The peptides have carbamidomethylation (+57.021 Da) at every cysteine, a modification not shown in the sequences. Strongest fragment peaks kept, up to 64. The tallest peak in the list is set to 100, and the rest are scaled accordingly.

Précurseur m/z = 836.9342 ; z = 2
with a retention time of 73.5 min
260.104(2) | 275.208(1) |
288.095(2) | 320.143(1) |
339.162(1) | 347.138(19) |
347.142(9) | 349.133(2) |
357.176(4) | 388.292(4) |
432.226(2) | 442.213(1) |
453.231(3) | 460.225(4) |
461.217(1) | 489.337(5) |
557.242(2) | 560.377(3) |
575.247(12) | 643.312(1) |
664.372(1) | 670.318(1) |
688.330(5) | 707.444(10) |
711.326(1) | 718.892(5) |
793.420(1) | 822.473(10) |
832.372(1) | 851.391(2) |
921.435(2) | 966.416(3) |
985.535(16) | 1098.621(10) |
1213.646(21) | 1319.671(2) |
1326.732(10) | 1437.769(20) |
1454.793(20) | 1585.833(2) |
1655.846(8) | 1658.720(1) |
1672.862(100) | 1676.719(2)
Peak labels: internal MQ 260.104, y2+ 275.208, b3+ 347.138, internal QID 357.176, y3+ 388.292, a4+ 432.226, b4-H2O+ 442.213, b4+ 460.225, y4+ 489.337, b5-H2O+ 557.242, y5+ 560.377, b5+ 575.247, b6-H2O+ 670.318, b6+ 688.330, y6+ 707.444, y12-H2O++ 718.892, y13++ 793.420, y7+ 822.473, b7+ 851.391, b8+ 966.416, y8+ 985.535, y9+ 1098.621, y10+ 1213.646, y11+ 1326.732, y12-NH3+ 1437.769, y12+ 1454.793, y13+ 1585.833, parent+ 1672.862
Assignment: SMQIDLYDFATLKK
Confidence in the match: very strong
Modified residues: none; Theoretical neutral mass: 1671.8542 Da; Mass error: -0.2 ppm; Cleavages seen: 12 of 13; Observed mass: 1671.854 Da; Order not fixed by the main ion series: none

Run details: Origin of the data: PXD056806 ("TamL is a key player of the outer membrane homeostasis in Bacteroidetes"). Origin (species): Flavobacterium johnsoniae. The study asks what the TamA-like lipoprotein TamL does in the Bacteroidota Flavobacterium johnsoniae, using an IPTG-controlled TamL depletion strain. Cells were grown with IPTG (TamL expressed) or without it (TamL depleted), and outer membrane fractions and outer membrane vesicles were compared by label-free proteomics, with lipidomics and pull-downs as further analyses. Sample conditions: medium: CYE medium. Proteins were proteolysed with trypsin. What were the spectra measured on? timsTOF Pro.